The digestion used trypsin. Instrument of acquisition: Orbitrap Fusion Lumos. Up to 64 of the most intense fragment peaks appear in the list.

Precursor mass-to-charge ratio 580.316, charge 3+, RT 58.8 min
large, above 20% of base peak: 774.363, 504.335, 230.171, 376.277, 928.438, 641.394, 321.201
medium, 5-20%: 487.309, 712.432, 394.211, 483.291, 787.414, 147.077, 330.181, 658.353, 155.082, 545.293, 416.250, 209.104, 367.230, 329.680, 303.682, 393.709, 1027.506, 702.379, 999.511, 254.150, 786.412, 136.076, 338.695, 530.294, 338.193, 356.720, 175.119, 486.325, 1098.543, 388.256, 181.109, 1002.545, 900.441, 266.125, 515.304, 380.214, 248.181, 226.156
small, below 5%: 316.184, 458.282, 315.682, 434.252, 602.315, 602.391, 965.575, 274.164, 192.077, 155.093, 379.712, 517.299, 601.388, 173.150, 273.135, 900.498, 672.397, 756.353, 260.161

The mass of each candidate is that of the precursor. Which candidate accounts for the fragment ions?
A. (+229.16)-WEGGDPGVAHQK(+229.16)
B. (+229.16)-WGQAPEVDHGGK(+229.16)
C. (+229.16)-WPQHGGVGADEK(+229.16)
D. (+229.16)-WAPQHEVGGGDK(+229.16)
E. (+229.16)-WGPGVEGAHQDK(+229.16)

The answer is A, (+229.16)-WEGGDPGVAHQK(+229.16). Matching the b and y ions to the spectrum gives 15 for A, 2 for B, 2 for C, 2 for D and 2 for E.

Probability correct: 99%
Identified fragments: {"y1": 376.277, "y2": 504.335, "y3": 641.394, "y3 2+": 321.201, "y4": 712.432, "y4 2+": 356.720, "y7": 965.575, "y7 2+": 483.291, "b1": 416.250, "b2": 545.293, "b3": 602.315, "b5": 774.363, "b7": 928.438, "b8": 1027.506, "b9": 1098.543, "y2-H2O": 486.325, "y2-NH3": 487.309, "b5-H2O": 756.353, "a1": 388.256, "a2": 517.299, "a7": 900.441, "a8": 999.511, "internal PG": 155.082, "internal AH-CO": 181.109, "internal AH": 209.104, "internal PGV": 254.150, "internal HQ": 266.125, "cleaved tag": 230.171}